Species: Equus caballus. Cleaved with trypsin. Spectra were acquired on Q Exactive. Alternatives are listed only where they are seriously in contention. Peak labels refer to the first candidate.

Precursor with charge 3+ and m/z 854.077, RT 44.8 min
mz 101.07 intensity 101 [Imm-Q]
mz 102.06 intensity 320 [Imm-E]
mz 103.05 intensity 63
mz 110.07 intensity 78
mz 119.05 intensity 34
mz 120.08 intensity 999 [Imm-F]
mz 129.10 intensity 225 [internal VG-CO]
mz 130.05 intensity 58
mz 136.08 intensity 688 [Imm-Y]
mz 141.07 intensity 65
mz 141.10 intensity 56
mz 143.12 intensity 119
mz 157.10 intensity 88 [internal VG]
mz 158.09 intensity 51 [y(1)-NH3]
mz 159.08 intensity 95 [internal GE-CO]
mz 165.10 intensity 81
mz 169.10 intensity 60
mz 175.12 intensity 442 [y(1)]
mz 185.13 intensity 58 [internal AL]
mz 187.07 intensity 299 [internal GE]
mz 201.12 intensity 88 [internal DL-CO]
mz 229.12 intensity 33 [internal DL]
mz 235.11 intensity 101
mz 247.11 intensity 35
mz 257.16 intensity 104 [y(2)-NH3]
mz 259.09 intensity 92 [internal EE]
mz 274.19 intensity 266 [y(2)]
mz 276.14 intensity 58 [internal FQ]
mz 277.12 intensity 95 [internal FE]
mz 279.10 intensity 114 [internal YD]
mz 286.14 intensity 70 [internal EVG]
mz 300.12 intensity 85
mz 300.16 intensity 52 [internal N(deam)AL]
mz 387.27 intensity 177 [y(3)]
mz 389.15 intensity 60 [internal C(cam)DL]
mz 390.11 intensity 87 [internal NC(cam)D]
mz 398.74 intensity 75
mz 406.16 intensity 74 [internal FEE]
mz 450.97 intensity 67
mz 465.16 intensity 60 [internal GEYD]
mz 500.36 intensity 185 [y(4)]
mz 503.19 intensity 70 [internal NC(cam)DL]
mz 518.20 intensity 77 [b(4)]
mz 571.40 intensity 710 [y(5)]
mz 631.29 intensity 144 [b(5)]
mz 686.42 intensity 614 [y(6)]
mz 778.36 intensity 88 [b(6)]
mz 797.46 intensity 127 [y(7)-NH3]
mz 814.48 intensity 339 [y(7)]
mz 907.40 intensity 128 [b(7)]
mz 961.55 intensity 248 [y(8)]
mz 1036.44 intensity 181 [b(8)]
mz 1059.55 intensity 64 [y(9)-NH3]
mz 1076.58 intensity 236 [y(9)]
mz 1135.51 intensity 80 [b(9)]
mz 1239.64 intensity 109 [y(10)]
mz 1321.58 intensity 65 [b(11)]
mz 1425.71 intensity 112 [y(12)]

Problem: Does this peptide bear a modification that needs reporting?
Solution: Yes. To report: carbamidomethylation on C3 and deamidation on N16.

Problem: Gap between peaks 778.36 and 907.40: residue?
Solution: The spacing comes out at 129.04. That corresponds to glutamate (E), residue mass 129.04.

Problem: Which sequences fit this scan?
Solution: KNC(cam)DLFEEVGEYDFQN(deam)ALIVR (confidence 99%)

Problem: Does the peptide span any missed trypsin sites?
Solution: The sequence shows 1: after K1.

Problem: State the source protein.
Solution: Albumin (ALB, P35747), residues 413 to 433.

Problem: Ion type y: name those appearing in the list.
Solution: y1, y2, y3, y4, y5, y6, y7, y8, y9, y10 and y12.